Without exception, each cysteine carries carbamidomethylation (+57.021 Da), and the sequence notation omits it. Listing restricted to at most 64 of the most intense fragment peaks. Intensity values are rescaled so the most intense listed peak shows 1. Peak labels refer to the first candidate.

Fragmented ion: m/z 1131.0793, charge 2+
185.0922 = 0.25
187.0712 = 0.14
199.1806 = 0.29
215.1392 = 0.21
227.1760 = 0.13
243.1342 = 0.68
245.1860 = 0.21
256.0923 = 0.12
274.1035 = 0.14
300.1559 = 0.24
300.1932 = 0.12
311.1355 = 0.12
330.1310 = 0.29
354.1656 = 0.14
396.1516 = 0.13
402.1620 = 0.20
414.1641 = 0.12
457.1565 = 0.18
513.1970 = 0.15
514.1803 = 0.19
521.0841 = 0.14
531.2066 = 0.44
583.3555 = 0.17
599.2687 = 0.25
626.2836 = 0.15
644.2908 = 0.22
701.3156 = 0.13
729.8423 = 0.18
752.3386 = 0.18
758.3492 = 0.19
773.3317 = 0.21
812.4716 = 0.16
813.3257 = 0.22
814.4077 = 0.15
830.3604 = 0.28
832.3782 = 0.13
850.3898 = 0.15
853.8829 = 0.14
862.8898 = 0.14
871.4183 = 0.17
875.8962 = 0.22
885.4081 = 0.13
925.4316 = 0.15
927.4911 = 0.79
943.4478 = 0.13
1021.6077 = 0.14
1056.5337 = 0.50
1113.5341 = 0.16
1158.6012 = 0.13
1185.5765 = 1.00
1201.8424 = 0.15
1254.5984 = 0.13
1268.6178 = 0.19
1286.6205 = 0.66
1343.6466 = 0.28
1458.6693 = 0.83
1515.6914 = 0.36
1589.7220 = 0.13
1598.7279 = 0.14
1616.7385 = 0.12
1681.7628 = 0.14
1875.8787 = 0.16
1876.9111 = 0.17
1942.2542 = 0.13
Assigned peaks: 245.1860 y(2) +IL; 243.1342 b(2) +IE; 583.3555 b(5) +IAR; 927.4911 b(8) +TQD; 1056.5337 b(9) +E; 1185.5765 b(10) +E; 1286.6205 b(11) +T; 1343.6466 b(12) +G; 1458.6693 b(13) +D; 729.8423 b(13)^2; 1515.6914 b(14) +G; 758.3492 b(14)^2; 1616.7385 b(15) +T; 227.1760 y(2)-18; 1268.6178 b(11)-18; 1598.7279 b(15)-18; 850.3898 b(16)-18^2; 943.4478 b(18)-18^2; 215.1392 a(2); 256.0923 internal TGD-18; 274.1035 internal TGD; 300.1932 internal SVI
Potential peptides:
1. IEIARTQDEETGDGTTSVIIL | firm
PTMs: none
Formula: C95H161N25O38
Calculated mass: 2260.1434 Da
Protein match: T-complex protein 1 subunit gamma (cct-3, Q9N4J8)
Location: 83-103
Species: Caenorhabditis elegans
Observed mass: 2260.144 Da
Order not shown by the fragments: I1-E2, I3-R5, T6-D8, T16-I19

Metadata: organism=Caenorhabditis elegans. Experimental condition: strain: syp-4::ha(ie29); gfp::cosa-1(meIs8); genotype: HA-tagged SYP-4, GFP-tagged COSA-1; material: meiotic nuclei from germline; time: young adult (48 hours after L1); medium: peptone-enriched nematode growth medium with E. coli OP50; treatment: bait: anti-HA antibody (SYP-4::HA); extract: anti-HA immunoprecipitation, in-gel digestion. The enzyme used for digestion was chymotrypsin.